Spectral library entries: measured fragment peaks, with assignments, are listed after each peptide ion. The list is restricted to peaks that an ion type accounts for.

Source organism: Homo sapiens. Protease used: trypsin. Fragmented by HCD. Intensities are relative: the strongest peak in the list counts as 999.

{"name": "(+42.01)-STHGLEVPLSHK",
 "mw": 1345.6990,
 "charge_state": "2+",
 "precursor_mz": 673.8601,
 "ms2": [[110.072, 999, "immonium H"], [129.103, 131, "y1-H2O"], [195.089, 176, "int(HG)"], [197.105, 83, "int(SH-CO)"], [211.120, 97, "int(TH-CO)"], [225.100, 322, "int(SH)"], [239.116, 94, "int(TH)"], [266.163, 272, "y2-H2O"], [284.173, 174, "y2"], [340.164, 215, "a3"], [350.148, 153, "b3-H2O"], [353.196, 91, "y3-H2O"], [368.159, 449, "b3"], [371.206, 211, "y3"], [407.169, 74, "b4-H2O"], [425.181, 639, "b4"], [435.238, 124, "int(PLSH)"], [510.270, 160, "a5"], [538.266, 318, "b5"], [563.334, 252, "y5-H2O"], [581.345, 704, "y5"], [667.309, 690, "b6"], [680.415, 204, "y6"], [766.378, 498, "b7"], [809.455, 115, "y7"], [922.537, 100, "y8"], [961.554, 78, "y9-H2O"], [979.563, 390, "y9"], [1045.531, 69, "b10-H2O"]]}
Confidence: firm

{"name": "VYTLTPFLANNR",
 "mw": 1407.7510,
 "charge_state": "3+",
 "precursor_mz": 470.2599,
 "ms2": [[120.081, 267, "immonium F"], [136.076, 307, "immonium Y"], [175.119, 82, "y1"], [187.145, 131, "int(TL-CO)"], [215.140, 102, "int(TL)"], [235.145, 225, "a2"], [245.130, 102, "b2-H2O"], [263.140, 108, "b2"], [265.118, 56, "int(YT)"], [272.136, 60, "y2-NH3"], [289.162, 60, "y2"], [298.177, 87, "int(TLT-H2O)"], [316.188, 63, "int(TLT)"], [346.176, 103, "b3-H2O"], [364.188, 80, "b3"], [386.176, 64, "y3-NH3"], [403.206, 323, "y3"], [416.230, 111, "y7^2+"], [457.215, 90, "y4-NH3"], [459.262, 54, "b4-H2O"], [474.243, 999, "y4"], [560.308, 140, "b5-H2O"], [578.320, 73, "b5"], [587.328, 729, "y5"], [657.365, 49, "b6-H2O"], [734.397, 238, "y6"], [804.427, 67, "b7-H2O"], [831.448, 262, "y7"], [932.497, 48, "y8"]]}
Confidence: firm

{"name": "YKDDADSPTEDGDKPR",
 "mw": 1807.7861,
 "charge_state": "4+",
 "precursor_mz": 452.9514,
 "ms2": [[136.075, 531, "immonium Y"], [171.113, 85, "int(PT-CO)"], [175.118, 57, "y1"], [185.091, 65, "int(SP)"], [199.109, 75, "int(PT)"], [203.066, 57, "int(DS)"], [272.171, 279, "y2"], [286.660, 268, "y5^2+"], [338.831, 653, "y9^3+"], [344.170, 107, "y6^2+"], [400.264, 300, "y3"], [408.693, 89, "y7^2+"], [459.218, 819, "y8^2+"], [507.743, 999, "y9^2+"], [522.215, 153, "b4"], [551.267, 276, "y10^2+"], [572.313, 337, "y5"], [599.770, 109, "y11-H2O^2+"], [687.336, 424, "y6"], [708.277, 257, "b6"], [816.383, 369, "y7"], [917.430, 435, "y8"]]}
Confidence: firm

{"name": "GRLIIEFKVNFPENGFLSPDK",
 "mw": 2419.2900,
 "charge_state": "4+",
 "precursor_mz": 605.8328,
 "ms2": [[120.082, 999, "immonium F"], [129.103, 177, "y1-H2O"], [147.113, 114, "y1"], [227.103, 160, "int(PE)"], [359.194, 886, "y3"], [440.301, 206, "b4"], [446.226, 635, "y4"], [553.377, 127, "b5"], [559.312, 607, "y5"], [659.384, 191, "b11^2+"], [682.430, 162, "b6"], [763.399, 250, "y7"], [829.496, 526, "b7"]]}
Confidence: firm

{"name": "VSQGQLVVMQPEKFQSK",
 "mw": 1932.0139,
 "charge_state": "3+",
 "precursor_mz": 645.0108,
 "ms2": [[101.071, 854, "immonium Q"], [104.053, 200, "immonium M"], [120.081, 135, "immonium F"], [129.102, 343, "y1-H2O"], [147.112, 141, "y1"], [159.112, 491, "a2"], [186.087, 299, "int(QG)"], [187.107, 364, "b2"], [213.159, 134, "int(LV)"], [216.097, 315, "int(SQ)"], [234.144, 218, "y2"], [260.105, 164, "int(MQ)"], [297.155, 143, "b3-H2O"], [299.170, 278, "int(GQL)"], [314.145, 130, "int(QGQ)"], [398.239, 187, "int(GQLV)"], [432.234, 195, "y7^2+"], [509.270, 271, "y4"], [561.783, 122, "y9^2+"], [611.317, 425, "y10^2+"], [660.851, 335, "y11^2+"], [717.397, 219, "y12^2+"], [809.932, 551, "y14^2+"], [863.460, 999, "y7"], [873.961, 144, "y15^2+"], [917.478, 292, "y16^2+"], [974.493, 182, "y8-NH3"], [991.517, 125, "y8"], [1122.558, 298, "y9"], [1221.626, 326, "y10"], [1320.694, 123, "y11"]]}
Confidence: firm